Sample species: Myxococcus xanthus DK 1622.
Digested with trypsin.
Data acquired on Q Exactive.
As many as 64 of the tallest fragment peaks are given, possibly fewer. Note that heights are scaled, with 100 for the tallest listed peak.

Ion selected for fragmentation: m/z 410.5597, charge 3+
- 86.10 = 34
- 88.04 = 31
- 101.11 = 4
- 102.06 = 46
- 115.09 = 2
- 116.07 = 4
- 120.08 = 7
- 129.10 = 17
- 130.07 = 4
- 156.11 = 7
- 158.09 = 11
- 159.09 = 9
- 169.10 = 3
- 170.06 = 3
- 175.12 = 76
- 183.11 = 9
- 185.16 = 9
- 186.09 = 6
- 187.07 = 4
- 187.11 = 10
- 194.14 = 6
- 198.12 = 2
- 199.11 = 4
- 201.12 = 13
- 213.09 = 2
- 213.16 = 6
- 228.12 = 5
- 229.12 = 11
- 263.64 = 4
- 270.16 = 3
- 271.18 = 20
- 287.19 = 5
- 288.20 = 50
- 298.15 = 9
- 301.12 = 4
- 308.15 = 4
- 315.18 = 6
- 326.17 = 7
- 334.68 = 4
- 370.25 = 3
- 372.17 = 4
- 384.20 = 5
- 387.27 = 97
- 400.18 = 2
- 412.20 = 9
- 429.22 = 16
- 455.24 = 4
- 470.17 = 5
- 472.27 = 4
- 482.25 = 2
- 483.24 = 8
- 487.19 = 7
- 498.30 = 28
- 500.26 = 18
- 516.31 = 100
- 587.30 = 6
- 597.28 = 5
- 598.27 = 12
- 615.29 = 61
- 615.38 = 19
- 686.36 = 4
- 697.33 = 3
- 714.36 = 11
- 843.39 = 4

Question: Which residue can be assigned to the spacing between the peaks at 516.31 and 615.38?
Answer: It works out to 99.07, which fits valine (V) (residue mass 99.07).

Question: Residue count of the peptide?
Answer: A total of 10 residues.

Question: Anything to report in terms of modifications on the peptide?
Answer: The answer is no.

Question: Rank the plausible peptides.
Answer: KWNADVEVIR - very strong

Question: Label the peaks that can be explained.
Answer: [(516.31, "y4"), (387.27, "y3"), (175.12, "y1"), (615.29, "b5"), (288.20, "y2"), (102.06, "immonium E"), (86.10, "immonium L/I"), (88.04, "immonium D"), (498.30, "y4-H2O"), (271.18, "y2-NH3"), (615.38, "y5"), (500.26, "b4"), (429.22, "b3"), (201.12, "int(VE-CO)"), (598.27, "b5-NH3"), (229.12, "int(VE)"), (714.36, "b6"), (158.09, "b2(2+)"), (185.16, "int(VI-CO)"), (159.09, "immonium W"), (298.15, "b2-NH3"), (412.20, "b3-NH3"), (483.24, "b4-NH3"), (487.19, "int(WNAD)"), (213.16, "int(VI)"), (194.14, "y3(2+)"), (315.18, "b2"), (186.09, "int(NA)"), (597.28, "b5-H2O"), (287.19, "a2"), (187.07, "int(AD)"), (472.27, "a4"), (686.36, "a6"), (101.11, "a1"), (308.15, "b5(2+)"), (372.17, "int(WNA)"), (301.12, "int(NAD)"), (843.39, "b7"), (370.25, "y3-NH3"), (697.33, "b6-NH3"), (482.25, "b4-H2O"), (400.18, "int(NADV)")]

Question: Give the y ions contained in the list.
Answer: y1, y2, y3, y4 and y5.

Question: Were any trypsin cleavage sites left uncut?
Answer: Cleavage was missed after K1, for a total of 1.